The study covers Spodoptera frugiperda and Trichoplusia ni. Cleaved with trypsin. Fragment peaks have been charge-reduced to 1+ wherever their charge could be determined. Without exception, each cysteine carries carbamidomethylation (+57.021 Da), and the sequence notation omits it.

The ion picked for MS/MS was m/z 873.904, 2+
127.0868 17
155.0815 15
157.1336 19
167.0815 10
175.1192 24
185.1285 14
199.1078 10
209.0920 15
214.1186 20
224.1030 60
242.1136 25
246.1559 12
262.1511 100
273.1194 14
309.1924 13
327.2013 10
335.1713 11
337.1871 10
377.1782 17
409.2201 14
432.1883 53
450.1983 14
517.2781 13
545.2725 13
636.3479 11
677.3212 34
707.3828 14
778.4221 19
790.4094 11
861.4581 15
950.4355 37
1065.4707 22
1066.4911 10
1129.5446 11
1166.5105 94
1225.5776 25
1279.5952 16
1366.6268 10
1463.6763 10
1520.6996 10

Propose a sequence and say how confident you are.
EPGPSITDCISNVDSR (0.99)

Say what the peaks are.
ion	m/z
internal PG-CO	127.0868
internal PG	155.0815
y1+	175.1192
a2+	199.1078
b2-H2O+	209.0920
internal NV	214.1186
internal GPS-H2O	224.1030
internal GPS	242.1136
y2+	262.1511
y3+	377.1782
b5-H2O+	450.1983
y6+	677.3212
y7+	790.4094
y8+	950.4355
y9+	1065.4707
y10+	1166.5105
y11+	1279.5952
y12+	1366.6268
y13+	1463.6763
y14+	1520.6996

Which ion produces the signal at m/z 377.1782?
You are looking at y3+ at m/z 377.1782, which corresponds to the last 3 residues (DSR), charge 1+.